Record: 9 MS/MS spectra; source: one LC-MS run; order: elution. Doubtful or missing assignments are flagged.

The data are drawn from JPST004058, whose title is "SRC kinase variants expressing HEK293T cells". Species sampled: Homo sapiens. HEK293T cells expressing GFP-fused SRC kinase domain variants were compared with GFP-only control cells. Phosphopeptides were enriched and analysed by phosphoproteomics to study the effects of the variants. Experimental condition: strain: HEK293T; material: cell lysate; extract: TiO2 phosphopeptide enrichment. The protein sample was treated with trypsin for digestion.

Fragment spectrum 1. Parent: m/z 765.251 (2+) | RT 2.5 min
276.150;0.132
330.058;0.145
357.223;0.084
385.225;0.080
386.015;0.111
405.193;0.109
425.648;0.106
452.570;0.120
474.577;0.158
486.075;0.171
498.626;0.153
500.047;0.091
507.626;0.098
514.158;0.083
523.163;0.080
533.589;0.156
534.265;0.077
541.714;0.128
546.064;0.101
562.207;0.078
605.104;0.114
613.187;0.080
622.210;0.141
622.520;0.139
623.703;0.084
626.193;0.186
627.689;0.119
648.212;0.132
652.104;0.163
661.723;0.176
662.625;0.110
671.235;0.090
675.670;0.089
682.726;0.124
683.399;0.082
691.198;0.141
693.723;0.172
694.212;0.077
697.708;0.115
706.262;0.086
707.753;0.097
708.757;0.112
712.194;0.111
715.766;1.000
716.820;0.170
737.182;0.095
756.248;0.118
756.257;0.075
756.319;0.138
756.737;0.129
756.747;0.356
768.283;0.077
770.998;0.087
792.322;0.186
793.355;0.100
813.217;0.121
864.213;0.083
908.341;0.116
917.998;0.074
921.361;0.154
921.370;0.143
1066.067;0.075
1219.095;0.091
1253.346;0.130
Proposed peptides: not identified

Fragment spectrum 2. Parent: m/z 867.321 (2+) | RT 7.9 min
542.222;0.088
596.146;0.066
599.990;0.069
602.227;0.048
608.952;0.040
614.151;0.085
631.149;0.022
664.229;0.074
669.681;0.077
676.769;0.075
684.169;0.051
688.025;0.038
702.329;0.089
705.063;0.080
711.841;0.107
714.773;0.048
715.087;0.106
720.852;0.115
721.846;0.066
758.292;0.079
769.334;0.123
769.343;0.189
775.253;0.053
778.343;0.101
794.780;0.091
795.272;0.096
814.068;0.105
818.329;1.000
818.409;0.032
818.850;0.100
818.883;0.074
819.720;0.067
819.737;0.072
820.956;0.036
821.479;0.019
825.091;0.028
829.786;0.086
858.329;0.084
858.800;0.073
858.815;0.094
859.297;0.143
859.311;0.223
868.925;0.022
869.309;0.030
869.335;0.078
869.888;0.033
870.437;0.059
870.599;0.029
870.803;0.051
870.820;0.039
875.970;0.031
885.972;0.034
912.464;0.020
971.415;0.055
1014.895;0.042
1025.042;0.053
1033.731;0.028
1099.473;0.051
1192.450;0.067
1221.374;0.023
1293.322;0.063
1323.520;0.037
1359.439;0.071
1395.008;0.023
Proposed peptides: {"S[+79.9663]RS[+79.9663]GSQGRTDS[+79.9663]VEK": "20%", "S[+79.9663]RSGS[+79.9663]QGRTDS[+79.9663]VEK": "20%", "SRS[+79.9663]GS[+79.9663]QGRTDS[+79.9663]VEK": "5%"}
Annotation, assuming the first: 542.222 -> y4 | 758.292 -> y6 +TD | 971.415 -> y8 +GR | 1099.473 -> y9 +Q | 818.329 -> precursor-H3PO4 2+ | 858.800 -> precursor-NH3 2+ | 859.297 -> precursor-NH3 2+ isotope

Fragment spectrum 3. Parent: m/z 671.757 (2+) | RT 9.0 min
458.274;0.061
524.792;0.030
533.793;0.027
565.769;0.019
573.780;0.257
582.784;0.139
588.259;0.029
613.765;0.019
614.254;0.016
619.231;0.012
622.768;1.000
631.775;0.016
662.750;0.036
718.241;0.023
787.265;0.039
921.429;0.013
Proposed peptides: {"S[+79.9663]RS[+79.9663]RAS[+79.9663]PVSR": "90%"}
Annotation: 458.274 -> y4 | 588.259 -> y9 2+ | 718.241 -> b5 | 921.429 -> y8-H3PO4 | 787.265 -> b6-H3PO4 | 622.768 -> precursor-H3PO4 2+ | 662.750 -> precursor-H2O 2+

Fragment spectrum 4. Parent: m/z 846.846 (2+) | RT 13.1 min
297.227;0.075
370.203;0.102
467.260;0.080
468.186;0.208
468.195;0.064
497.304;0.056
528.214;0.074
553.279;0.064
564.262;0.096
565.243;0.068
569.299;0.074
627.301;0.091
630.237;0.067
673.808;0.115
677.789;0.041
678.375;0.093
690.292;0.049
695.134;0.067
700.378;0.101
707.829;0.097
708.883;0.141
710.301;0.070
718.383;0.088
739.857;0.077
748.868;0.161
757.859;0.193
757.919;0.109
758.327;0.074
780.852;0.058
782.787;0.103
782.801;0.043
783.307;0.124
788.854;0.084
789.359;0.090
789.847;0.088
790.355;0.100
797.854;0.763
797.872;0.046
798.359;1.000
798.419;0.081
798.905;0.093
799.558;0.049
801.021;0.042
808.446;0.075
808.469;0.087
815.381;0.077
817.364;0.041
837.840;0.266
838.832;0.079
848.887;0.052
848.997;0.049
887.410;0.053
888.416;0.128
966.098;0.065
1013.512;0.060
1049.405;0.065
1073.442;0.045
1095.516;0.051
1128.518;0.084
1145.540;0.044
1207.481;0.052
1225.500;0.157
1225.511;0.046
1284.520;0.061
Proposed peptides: {"KGTT[+79.9663]PPRS[+79.9663]PEAS[+79.9663]PK": "50%"}
Annotation: 1225.500 -> y10 | 782.801 -> y13 2+ +GTT[+79.9663] | 468.186 -> b4 | 565.243 -> b5 +P | 690.292 -> y6-H2O | 1207.481 -> y10-H2O | 564.262 -> y10-H3PO4 2+ | 370.203 -> b4-H3PO4 | 467.260 -> b5-H3PO4 | 887.410 -> b8-H3PO4 | 797.854 -> precursor-H3PO4 2+ | 837.840 -> precursor-H2O 2+ | 798.359 -> precursor-H3PO4 2+ isotope

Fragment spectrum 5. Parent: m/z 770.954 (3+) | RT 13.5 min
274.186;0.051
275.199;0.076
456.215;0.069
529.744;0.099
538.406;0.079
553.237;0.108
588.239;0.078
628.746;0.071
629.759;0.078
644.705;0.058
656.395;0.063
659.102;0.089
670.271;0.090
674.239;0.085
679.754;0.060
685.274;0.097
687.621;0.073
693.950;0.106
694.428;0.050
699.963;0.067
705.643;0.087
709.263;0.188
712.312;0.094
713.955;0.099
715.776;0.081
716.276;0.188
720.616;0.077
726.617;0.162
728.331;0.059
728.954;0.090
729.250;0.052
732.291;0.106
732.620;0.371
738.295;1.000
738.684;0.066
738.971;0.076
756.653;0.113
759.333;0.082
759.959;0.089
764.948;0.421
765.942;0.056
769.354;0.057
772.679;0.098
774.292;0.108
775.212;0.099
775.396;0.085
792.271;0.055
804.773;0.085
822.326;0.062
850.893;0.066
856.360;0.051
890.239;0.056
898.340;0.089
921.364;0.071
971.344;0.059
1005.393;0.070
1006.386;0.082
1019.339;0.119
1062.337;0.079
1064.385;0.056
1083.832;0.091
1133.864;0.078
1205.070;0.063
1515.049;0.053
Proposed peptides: unknown

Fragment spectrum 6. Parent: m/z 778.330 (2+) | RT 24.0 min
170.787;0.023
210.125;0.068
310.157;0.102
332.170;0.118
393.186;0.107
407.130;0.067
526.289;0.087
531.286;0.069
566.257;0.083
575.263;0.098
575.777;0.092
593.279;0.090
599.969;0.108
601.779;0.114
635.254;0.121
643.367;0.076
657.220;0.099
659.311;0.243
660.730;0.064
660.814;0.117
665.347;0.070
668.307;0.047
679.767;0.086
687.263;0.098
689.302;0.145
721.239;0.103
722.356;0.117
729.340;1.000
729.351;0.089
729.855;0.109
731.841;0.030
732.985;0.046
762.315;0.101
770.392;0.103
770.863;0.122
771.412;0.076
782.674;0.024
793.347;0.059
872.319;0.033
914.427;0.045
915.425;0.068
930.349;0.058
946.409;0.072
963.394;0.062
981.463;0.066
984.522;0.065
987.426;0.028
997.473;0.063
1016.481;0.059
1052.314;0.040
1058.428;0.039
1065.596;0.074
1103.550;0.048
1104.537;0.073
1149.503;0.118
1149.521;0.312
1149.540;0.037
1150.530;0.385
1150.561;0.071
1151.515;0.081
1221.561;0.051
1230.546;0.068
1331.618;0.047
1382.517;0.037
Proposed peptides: no reliable match

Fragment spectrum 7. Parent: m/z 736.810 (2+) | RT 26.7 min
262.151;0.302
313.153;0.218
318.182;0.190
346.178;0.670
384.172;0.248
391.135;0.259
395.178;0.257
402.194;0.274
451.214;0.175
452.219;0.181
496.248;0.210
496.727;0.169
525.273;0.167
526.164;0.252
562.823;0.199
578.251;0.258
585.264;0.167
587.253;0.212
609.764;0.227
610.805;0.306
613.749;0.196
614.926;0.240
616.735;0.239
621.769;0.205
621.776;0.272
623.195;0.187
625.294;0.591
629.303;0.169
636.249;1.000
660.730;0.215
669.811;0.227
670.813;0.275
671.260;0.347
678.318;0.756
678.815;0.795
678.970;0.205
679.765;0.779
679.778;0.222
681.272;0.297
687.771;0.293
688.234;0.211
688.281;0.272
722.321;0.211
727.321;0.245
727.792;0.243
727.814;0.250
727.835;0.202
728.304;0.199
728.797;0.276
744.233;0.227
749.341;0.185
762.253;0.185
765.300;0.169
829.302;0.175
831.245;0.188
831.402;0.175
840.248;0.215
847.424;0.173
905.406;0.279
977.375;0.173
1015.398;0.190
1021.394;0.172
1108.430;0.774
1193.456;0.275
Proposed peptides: {"LSYSTS[+79.9663]QEFSSR picked at isotope +1": "75%", "LSYST[+79.9663]SQEFSSR picked at isotope +1": "15%"}
Annotation, assuming the first: 262.151 -> y2 +SR | 496.248 -> y4 +FS | 625.294 -> y5 +E | 1021.394 -> y8 +TS[+79.9663]Q | 1108.430 -> y9 +S | 636.249 -> y10 2+ +Y | 679.765 -> y11 2+ +S | 451.214 -> b4 | 587.253 -> y10-H3PO4 2+ | 671.260 -> y11-NH3 2+ | 346.178 -> b3-H2O | 749.341 -> b7-H3PO4 | 829.302 -> b7-H2O | 727.792 -> precursor-NH3 2+

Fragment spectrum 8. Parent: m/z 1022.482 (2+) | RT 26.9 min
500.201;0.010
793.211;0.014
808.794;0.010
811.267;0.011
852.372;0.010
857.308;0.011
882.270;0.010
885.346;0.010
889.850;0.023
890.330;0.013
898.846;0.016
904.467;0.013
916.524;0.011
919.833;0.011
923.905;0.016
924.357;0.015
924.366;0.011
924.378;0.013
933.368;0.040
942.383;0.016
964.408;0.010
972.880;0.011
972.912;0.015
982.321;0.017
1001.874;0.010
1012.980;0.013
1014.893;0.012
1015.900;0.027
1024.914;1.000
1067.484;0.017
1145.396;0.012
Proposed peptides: {"EEGSPYWSRVS[+79.9663]RAPITK picked at isotope +1": "15%", "EEGS[+79.9663]PYWSRVSRAPITK picked at isotope +1": "15%", "EEGSPYWS[+79.9663]RVSRAPITK picked at isotope +1": "15%", "EEGSPY[+79.9663]WSRVSRAPITK picked at isotope +1": "10%"}
Annotation, assuming the first: 500.201 -> b5 | 1012.980 -> precursor-H2O 2+

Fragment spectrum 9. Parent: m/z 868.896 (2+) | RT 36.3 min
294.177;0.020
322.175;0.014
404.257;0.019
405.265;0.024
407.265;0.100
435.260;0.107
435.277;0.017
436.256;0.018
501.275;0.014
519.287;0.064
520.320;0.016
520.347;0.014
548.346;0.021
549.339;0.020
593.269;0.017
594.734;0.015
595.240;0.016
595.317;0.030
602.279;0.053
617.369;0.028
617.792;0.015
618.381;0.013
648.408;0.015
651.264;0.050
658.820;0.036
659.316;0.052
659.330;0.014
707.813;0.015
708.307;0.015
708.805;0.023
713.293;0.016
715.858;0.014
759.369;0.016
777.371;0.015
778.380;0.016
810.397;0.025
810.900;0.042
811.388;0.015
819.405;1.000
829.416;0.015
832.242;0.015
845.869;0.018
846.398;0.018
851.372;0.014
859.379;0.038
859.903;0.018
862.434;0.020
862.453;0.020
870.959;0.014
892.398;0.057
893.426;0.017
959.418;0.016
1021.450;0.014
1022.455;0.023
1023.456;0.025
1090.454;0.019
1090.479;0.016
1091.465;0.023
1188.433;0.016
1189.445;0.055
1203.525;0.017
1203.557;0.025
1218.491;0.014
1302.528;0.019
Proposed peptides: no peptide assigned